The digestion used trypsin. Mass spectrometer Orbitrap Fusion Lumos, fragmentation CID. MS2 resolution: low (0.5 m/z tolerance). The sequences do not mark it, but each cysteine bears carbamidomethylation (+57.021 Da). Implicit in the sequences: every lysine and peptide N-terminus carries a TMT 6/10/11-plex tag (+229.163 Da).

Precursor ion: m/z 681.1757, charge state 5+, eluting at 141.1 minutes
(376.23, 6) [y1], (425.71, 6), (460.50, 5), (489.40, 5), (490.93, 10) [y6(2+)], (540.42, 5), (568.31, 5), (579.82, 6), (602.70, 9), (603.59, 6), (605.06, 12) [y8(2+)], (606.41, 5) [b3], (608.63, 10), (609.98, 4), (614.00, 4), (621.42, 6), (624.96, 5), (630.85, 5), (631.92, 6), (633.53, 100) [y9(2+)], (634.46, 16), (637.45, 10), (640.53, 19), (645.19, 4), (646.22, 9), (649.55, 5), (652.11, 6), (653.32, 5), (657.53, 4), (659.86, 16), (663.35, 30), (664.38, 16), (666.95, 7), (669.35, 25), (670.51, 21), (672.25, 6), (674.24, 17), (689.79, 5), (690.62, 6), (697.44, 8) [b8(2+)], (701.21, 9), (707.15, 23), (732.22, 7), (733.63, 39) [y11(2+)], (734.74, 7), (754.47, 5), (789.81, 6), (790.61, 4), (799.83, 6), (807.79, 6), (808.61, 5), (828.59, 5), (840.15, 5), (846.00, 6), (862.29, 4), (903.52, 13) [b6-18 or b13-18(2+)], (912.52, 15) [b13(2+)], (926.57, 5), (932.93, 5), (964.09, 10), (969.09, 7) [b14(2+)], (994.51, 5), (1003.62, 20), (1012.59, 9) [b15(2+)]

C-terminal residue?
Residue: lysine (K).

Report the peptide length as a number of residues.
The peptide has 25 residues.

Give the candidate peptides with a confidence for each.
QTFDEADKNGDGSLSIGEVLQLLHK (99%)

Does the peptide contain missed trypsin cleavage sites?
1 left uncut: after K8.

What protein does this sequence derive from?
1-phosphatidylinositol 4,5-bisphosphate phosphodiesterase eta-2 (PLCH2, O75038), residues 176 to 200.

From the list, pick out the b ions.
b3, b8, b13, b14 and b15.

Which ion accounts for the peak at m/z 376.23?
The peak at m/z 376.23 is the ion y1, which here means the last residue (K), charge 1+.